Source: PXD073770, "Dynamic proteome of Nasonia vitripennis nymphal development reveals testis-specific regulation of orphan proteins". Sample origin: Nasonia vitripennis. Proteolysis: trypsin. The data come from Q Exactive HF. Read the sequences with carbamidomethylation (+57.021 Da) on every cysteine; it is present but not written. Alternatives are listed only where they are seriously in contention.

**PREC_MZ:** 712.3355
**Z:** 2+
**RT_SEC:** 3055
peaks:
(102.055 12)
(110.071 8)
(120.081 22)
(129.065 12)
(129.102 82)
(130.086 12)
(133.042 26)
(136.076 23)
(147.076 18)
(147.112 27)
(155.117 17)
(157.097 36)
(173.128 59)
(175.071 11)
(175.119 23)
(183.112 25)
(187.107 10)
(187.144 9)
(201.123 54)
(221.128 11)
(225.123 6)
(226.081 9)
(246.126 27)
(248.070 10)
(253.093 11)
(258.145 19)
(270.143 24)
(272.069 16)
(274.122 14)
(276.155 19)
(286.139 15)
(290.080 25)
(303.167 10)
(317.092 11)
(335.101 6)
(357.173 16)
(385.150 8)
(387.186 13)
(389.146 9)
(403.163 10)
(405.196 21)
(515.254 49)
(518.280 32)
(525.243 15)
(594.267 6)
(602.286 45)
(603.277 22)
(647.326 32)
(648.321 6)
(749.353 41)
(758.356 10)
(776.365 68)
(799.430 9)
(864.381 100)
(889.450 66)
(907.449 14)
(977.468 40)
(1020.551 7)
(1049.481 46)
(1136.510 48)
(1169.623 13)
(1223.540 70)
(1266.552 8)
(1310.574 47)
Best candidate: LSSSCLEELEEK
Reliability: almost certain
Mods: only the fixed ones
Error: +1.1 ppm
Matched intensity: 60%
Bonds covered: 11 of 11
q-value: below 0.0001
From protein: MYND-type domain-containing protein (A0A7M7Q448)
Species: Nasonia vitripennis
Residues the ladder does not order: none
Fragment annotation: 147.112 [y(1)], 276.155 [y(2)], 405.196 [y(3)], 518.280 [y(4)], 647.326 [y(5)], 776.365 [y(6)], 889.450 [y(7)], 1049.481 [y(8)], 525.243 [y(8)++], 1136.510 [y(9)], 1223.540 [y(10)], 1310.574 [y(11)], 201.123 [b(2)], 129.102 [y(1)-H2O], 130.086 [y(1)-NH3], 258.145 [y(2)-H2O], 387.186 [y(3)-H2O], 758.356 [y(6)-H2O], 183.112 [b(2)-H2O], 270.143 [b(3)-H2O], 357.173 [b(4)-H2O], 173.128 [a(2)], 147.076 [internal SS-CO], 175.071 [internal SS], 246.126 [internal CL-CO], 248.070 [internal SC], 274.122 [internal CL], 317.092 [internal SSC-H2O], 335.101 [internal SSC], 385.150 [internal CLE-H2O], 403.163 [internal CLE], 102.055 [imm E], 133.042 [imm C(cam)]
Looks chimeric with: GVECIDFSPNER (2+, m/z 711.82): 157.097 [b(2)], 175.119 [y(1)], 286.139 [b(3)], 515.254 [y(4)], 602.286 [y(5)], 749.353 [y(6)], 864.381 [y(7)], 977.468 [y(8)]